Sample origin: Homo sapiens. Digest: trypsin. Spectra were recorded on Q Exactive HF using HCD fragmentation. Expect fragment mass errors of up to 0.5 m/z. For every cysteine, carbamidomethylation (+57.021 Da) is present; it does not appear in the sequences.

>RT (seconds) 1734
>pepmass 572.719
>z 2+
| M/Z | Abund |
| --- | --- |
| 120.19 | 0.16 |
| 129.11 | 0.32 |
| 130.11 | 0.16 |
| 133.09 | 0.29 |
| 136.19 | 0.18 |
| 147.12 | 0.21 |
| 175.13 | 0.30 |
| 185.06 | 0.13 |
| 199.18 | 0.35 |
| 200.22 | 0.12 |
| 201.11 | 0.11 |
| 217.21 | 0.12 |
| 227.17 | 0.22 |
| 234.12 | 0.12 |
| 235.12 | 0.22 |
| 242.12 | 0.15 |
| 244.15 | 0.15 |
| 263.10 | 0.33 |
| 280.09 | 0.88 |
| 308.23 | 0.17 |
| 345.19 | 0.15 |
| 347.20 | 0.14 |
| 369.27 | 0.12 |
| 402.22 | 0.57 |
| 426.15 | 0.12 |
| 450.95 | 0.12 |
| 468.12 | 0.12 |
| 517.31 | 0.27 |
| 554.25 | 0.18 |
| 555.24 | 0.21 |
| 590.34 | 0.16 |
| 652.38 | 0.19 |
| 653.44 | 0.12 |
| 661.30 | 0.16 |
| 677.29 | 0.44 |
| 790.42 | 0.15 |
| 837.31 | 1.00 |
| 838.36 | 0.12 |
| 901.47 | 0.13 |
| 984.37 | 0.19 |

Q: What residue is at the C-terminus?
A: Arginine, written R.

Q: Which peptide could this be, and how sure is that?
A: CFCCDGGLR
Confidence: 99%

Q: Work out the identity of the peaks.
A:
y7: 837.31
a2: 280.09
y4: 402.22
y6: 677.29
y1: 175.13
a1: 133.09
y5: 517.31
y8: 984.37
b2: 308.23
imm(F): 120.19
y3: 345.19
y7 13C: 838.36
b3: 468.12

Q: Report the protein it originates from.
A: Baculoviral IAP repeat-containing protein 2 (BIRC2, Q13490), residues 306 to 314 (not unique: other genes encoding it, 1).

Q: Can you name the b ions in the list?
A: b2 and b3.